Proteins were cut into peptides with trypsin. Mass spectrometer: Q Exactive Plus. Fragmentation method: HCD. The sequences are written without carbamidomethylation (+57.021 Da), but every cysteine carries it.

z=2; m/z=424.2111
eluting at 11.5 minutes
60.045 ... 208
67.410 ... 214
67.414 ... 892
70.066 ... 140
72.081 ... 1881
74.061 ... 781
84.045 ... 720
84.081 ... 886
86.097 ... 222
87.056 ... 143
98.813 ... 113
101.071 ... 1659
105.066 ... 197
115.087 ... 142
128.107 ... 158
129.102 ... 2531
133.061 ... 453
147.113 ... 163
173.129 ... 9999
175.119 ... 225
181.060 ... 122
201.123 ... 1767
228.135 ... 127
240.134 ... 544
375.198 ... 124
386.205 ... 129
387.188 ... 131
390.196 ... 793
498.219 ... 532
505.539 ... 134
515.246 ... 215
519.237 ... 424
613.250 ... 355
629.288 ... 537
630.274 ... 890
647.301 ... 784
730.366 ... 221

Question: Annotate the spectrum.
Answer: y1 +N at 133.061, y3 +KE at 390.196, y4 +E at 519.237, y5 +Q at 647.301, b2 +TV at 201.123, y5-18 at 629.288, y5-17 at 630.274, a1 at 74.061, a2 at 173.129, internal VQ at 228.135, internal QEK at 386.205, internal EKE at 387.188, internal QEKE at 515.246, imm V at 72.081, imm E-18 at 84.045, imm K-17 at 84.081, imm N at 87.056, imm Q at 101.071

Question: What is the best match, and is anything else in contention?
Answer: TVQEKEN, 95%